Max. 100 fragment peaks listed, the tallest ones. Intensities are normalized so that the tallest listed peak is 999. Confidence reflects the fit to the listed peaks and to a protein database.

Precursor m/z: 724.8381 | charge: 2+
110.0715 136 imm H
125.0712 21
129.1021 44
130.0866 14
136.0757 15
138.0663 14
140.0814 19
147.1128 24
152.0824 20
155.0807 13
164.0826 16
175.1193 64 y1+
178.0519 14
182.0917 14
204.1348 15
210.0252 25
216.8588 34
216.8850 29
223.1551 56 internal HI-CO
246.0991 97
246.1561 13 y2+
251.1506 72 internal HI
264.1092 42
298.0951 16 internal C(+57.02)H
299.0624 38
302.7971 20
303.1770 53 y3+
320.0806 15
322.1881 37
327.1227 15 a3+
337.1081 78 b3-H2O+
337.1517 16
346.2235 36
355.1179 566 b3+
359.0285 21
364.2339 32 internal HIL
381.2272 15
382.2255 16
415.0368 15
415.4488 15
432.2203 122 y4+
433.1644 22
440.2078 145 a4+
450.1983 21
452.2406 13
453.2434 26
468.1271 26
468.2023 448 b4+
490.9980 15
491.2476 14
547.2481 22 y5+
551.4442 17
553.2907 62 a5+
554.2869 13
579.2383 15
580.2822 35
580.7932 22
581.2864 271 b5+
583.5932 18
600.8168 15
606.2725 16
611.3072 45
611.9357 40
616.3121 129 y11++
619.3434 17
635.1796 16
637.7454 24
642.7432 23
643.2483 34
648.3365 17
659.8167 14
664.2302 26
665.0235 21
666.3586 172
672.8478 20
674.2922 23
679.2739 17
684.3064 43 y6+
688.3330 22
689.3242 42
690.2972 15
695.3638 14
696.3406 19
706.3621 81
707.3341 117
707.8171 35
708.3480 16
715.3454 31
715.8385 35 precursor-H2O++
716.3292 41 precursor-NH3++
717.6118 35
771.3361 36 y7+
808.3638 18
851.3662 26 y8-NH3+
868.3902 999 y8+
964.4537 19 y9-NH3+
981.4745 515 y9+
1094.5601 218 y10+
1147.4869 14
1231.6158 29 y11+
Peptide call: GC(+57.02)HILPSHDEGAR (prob. 99%)
Mods: carbamidomethylation on C2; Theoretical neutral mass: 1447.6626 Da; Share of listed intensity explained: 68%; Cleavages seen: 11 of 12; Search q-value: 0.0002; From protein: Polymeric immunoglobulin receptor (Pigr, O70570); Position in protein: 504-516; Organism: Mus musculus; Residues whose order the peaks leave open: G1-C2

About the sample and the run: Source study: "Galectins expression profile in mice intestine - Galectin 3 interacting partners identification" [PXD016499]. The sample comes from Mus musculus. Sample conditions: strain: C57BL/6; material: jejunum enterocytes. The sample was digested using trypsin. Fragmentation method: HCD.